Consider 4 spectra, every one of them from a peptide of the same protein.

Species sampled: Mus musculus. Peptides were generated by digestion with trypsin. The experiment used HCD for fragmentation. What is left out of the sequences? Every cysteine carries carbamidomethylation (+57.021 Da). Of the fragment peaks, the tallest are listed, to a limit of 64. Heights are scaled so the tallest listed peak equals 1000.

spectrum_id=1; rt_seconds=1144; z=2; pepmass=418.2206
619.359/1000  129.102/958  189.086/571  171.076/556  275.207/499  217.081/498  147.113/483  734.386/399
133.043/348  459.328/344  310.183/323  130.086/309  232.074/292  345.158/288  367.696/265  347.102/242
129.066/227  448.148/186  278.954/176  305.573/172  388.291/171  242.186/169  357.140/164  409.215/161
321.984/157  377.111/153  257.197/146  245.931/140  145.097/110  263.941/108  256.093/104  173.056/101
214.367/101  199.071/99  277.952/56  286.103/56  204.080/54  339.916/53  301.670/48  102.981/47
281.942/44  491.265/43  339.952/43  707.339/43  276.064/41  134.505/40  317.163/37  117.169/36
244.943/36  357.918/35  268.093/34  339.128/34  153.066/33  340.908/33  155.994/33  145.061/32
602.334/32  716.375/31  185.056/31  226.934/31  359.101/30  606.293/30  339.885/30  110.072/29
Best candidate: TDCAIKK
Confidence in the match: confident, 99%
Peak labels:
| m/z | ion |
|---|---|
| 619.359 | y5 |
| 129.102 | y1-H2O |
| 189.086 | a2 |
| 275.207 | y2 |
| 217.081 | b2 |
| 147.113 | y1 |
| 734.386 | y6 |
| 133.043 | Imm-C(cam) |
| 459.328 | y4 |
| 310.183 | y5++ |
| 130.086 | y1-NH3 |
| 232.074 | internal-CA |
| 345.158 | internal-CAI |
| 367.696 | y6++ |
| 347.102 | internal-DCA |
| 448.148 | b4 |
| 388.291 | y3 |
| 242.186 | internal-IK |
| 409.215 | precursor-H2O++ |
| 377.111 | b3 |
| 257.197 | y2-H2O |
| 199.071 | b2-H2O |
| 204.080 | internal-CA-CO |
| 301.670 | y5-NH3++ |
| 276.064 | internal-DC |
| 602.334 | y5-NH3 |
| 716.375 | y6-H2O |
| 359.101 | b3-H2O |

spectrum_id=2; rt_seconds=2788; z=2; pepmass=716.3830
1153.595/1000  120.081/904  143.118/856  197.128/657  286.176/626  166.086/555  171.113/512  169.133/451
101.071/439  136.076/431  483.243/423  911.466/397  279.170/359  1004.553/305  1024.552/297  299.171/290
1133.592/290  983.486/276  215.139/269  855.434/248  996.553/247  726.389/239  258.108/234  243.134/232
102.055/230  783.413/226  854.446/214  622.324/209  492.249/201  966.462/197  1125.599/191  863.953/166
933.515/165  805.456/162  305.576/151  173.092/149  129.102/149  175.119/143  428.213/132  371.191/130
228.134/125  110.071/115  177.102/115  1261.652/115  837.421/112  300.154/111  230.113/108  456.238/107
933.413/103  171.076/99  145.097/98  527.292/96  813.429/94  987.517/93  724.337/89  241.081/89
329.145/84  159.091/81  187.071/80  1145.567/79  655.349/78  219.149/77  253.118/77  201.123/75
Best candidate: AVQEAQRAGIEIF
Confidence in the match: confident, 99%
Peak labels:
| m/z | ion |
|---|---|
| 1153.595 | b11 |
| 120.081 | Imm-F |
| 143.118 | a2 |
| 166.086 | y1 |
| 171.113 | b2 |
| 101.071 | Imm-Q |
| 911.466 | b9 |
| 279.170 | y2 |
| 1004.553 | y9 |
| 1024.552 | b10 |
| 299.171 | b3 |
| 1133.592 | y10 |
| 215.139 | internal-IE-CO |
| 996.553 | a10 |
| 258.108 | internal-QE |
| 243.134 | internal-IE |
| 102.055 | Imm-E |
| 783.413 | b7 |
| 854.446 | b8 |
| 622.324 | y11-H2O++ |
| 1125.599 | a11 |
| 933.515 | y8 |
| 805.456 | y7 |
| 428.213 | b4 |
| 371.191 | internal-AGIE |
| 228.134 | internal-VQ |
| 1261.652 | y11 |
| 837.421 | b8-NH3 |
| 300.154 | internal-GIE |
| 230.113 | internal-QE-CO |
| 456.238 | b9++ |
| 987.517 | y9-NH3 |
| 329.145 | internal-QEA |

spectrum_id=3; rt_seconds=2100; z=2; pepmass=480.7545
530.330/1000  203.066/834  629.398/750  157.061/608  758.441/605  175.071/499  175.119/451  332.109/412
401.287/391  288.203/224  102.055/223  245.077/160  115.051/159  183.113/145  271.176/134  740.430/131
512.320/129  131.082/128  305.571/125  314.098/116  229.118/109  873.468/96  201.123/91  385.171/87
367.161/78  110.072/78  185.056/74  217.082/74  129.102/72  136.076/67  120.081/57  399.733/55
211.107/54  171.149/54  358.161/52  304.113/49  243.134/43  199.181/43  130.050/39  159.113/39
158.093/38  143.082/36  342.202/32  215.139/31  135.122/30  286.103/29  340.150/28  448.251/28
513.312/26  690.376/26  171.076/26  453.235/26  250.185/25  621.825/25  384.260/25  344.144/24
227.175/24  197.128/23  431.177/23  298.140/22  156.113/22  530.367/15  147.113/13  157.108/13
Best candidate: SDEVEIIR
Confidence in the match: confident, 99%
Peak labels:
| m/z | ion |
|---|---|
| 530.330 | y4 |
| 203.066 | b2 |
| 629.398 | y5 |
| 758.441 | y6 |
| 175.071 | a2 |
| 175.119 | y1 |
| 332.109 | b3 |
| 401.287 | y3 |
| 288.203 | y2 |
| 102.055 | Imm-E |
| 245.077 | internal-DE |
| 271.176 | y2-NH3 |
| 740.430 | y6-H2O |
| 512.320 | y4-H2O |
| 314.098 | b3-H2O |
| 229.118 | internal-EV |
| 873.468 | y7 |
| 201.123 | internal-EV-CO |
| 185.056 | b2-H2O |
| 217.082 | internal-DE-CO |
| 211.107 | internal-EV-H2O |
| 358.161 | internal-EVE |
| 304.113 | a3 |
| 243.134 | internal-EI |
| 199.181 | internal-II-CO |
| 158.093 | y1-NH3 |
| 342.202 | internal-VEI |
| 215.139 | internal-EI-CO |
| 340.150 | internal-EVE-H2O |
| 384.260 | y3-NH3 |
| 344.144 | internal-DEV |
| 227.175 | internal-II |
| 431.177 | b4 |
| 157.108 | y1-H2O |

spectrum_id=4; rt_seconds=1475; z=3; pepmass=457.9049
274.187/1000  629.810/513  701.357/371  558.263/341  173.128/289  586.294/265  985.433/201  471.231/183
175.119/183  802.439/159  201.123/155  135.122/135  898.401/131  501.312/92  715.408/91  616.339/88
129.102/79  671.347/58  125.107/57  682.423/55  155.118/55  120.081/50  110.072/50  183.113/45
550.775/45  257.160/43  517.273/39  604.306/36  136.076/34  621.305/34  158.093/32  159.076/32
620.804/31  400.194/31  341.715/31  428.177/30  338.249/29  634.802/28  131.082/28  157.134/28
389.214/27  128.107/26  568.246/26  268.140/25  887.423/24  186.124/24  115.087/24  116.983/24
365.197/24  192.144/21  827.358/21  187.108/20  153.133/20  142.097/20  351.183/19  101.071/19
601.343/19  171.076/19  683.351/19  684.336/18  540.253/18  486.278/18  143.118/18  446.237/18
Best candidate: LSAGRADPSQDVR
Confidence in the match: confident, 99%
Peak labels:
| m/z | ion |
|---|---|
| 274.187 | y2 |
| 629.810 | y12++ |
| 701.357 | y6 |
| 173.128 | a2 |
| 586.294 | y11++ |
| 175.119 | y1 |
| 201.123 | b2 |
| 671.347 | b7 |
| 183.113 | b2-H2O |
| 550.775 | y10++ |
| 257.160 | y2-NH3 |
| 517.273 | y4 |
| 604.306 | y5 |
| 621.305 | y12-H2O++ isotope |
| 158.093 | y1-NH3 |
| 159.076 | internal-SA |
| 620.804 | y12-H2O++ |
| 400.194 | internal-GRAD |
| 428.177 | internal-DPSQ |
| 131.082 | internal-SA-CO |
| 389.214 | y3 |
| 887.423 | y8 |
| 351.183 | y6++ |
| 101.071 | Imm-Q |
| 683.351 | y6-H2O |
| 684.336 | y6-NH3 |

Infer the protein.
Collagen alpha-1(VI) chain (Col6a1, Q04857).

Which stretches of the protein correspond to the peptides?
SDEVEIIR (93-100), TDCAIKK (128-134), LSAGRADPSQDVR (857-869), AVQEAQRAGIEIF (955-967).

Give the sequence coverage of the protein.
4% coverage, from 41 of 1025 residues.